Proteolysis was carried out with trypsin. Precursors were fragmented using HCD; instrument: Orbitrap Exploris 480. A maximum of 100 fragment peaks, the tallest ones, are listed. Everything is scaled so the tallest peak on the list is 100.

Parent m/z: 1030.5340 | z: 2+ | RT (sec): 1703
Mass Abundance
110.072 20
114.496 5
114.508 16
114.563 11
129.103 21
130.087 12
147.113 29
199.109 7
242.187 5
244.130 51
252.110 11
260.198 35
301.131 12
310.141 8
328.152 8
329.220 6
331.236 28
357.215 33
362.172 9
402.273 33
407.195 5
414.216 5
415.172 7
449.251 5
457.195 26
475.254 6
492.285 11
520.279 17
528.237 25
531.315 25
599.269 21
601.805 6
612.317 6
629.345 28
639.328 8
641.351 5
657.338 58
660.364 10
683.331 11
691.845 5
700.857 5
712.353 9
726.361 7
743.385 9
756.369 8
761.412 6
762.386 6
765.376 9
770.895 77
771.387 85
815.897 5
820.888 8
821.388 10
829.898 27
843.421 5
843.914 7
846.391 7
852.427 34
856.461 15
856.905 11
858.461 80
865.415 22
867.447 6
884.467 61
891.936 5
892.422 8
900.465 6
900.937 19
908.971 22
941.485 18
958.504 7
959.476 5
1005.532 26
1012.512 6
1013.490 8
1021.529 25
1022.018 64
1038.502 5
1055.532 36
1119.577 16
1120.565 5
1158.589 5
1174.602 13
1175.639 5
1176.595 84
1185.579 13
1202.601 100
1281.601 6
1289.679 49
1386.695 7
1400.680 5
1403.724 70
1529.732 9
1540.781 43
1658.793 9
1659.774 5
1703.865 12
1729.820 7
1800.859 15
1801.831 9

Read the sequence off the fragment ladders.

The precursor sits at m/z 1030.5340 with charge 2+, so the neutral mass is 2059.053 Da.

y series, reading in from the C-terminus, initial value water plus a proton (19.018):
y1 147.113: +128.095 = K
y2 260.198: +113.085 = L/I
y3 331.236: +71.038 = A
y4 402.273: +71.037 = A
y5 531.315: +129.042 = E
y6 660.364: +129.049 = E
y7 761.412: +101.048 = T
y8 858.461: +97.049 = P
y9 1005.532: +147.071 = F
y10 1119.577: +114.045 = N
y11 1176.595: +57.018 = G
y12 1289.679: +113.084 = L/I
y13 1403.724: +114.045 = N
y14 1540.781: +137.057 = H
From the end of the y ladder to the whole peptide (MH+): 519.28 = an open gap

The b-ion series, read from the N-terminus, with a start of 1.007 (one proton):
b ion 244.130: +243.123 = a gap, perhaps D + K, or R + S
b ion 357.215: +113.085 = L/I
b ion 520.279: +163.064 = Y
b ion 657.338: +137.059 = H
b ion 771.387: +114.049 = N
b ion 884.467: +113.080 = L/I
b ion 941.485: +57.018 = G
b ion 1055.532: +114.047 = N
b ion 1202.601: +147.069 = F
b ion 1529.732: +327.131 = an open gap
b ion 1658.793: +129.061 = E
b ion 1729.820: +71.027 = A
b ion 1800.859: +71.039 = A
Between the last b ion and the whole peptide (MH+ - H2O): 241.19 = a gap, perhaps K + L/I

That gives [243.123 Da]LYHNLGNFPTEEAALK; these steps do not settle the rest. L = Leu or Ile.

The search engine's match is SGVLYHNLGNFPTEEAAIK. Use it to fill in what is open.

SGV accounts for the 243.123 gap (calc. 243.122).
The peptide's calculated mass is 2059.037 Da.

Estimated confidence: 99%
Annotation: [(147.113, "y1"), (260.198, "y2"), (331.236, "y3"), (402.273, "y4"), (531.315, "y5"), (660.364, "y6"), (761.412, "y7"), (858.461, "y8"), (1005.532, "y9"), (1119.577, "y10"), (1176.595, "y11"), (1289.679, "y12"), (1403.724, "y13"), (1540.781, "y14"), (770.895, "y14²⁺"), (852.427, "y15²⁺"), (908.971, "y16²⁺"), (958.504, "y17²⁺"), (244.130, "b3"), (357.215, "b4"), (520.279, "b5"), (657.338, "b6"), (771.387, "b7"), (884.467, "b8"), (941.485, "b9"), (1055.532, "b10"), (1202.601, "b11"), (601.805, "b11²⁺"), (700.857, "b13²⁺"), (1529.732, "b14"), (765.376, "b14²⁺"), (1658.793, "b15"), (829.898, "b15²⁺"), (1729.820, "b16"), (865.415, "b16²⁺"), (1800.859, "b17"), (900.937, "b17²⁺"), (129.103, "y1-H2O"), (130.087, "y1-NH3"), (242.187, "y2-H2O"), (1158.589, "y11-H2O"), (1386.695, "y13-NH3"), (762.386, "y14-NH3²⁺"), (843.421, "y15-H2O²⁺"), (843.914, "y15-NH3²⁺"), (639.328, "b6-H2O"), (867.447, "b8-NH3"), (1038.502, "b10-NH3"), (1185.579, "b11-NH3"), (691.845, "b13-H2O²⁺"), (756.369, "b14-H2O²⁺"), (820.888, "b15-H2O²⁺"), (821.388, "b15-NH3²⁺"), (856.905, "b16-NH3²⁺"), (891.936, "b17-H2O²⁺"), (892.422, "b17-NH3²⁺"), (329.220, "a4"), (492.285, "a5"), (629.345, "a6"), (743.385, "a7"), (1174.602, "a11"), (1021.529, "precursor-H2O²⁺"), (1022.018, "precursor-NH3²⁺"), (199.109, "int PT"), (252.110, "int HN"), (301.131, "int YH"), (310.141, "int PTE-H2O"), (328.152, "int PTE"), (414.216, "int LYH"), (415.172, "int YHN"), (457.195, "int PTEE"), (599.269, "int PTEEAA"), (110.072, "Imm-H")]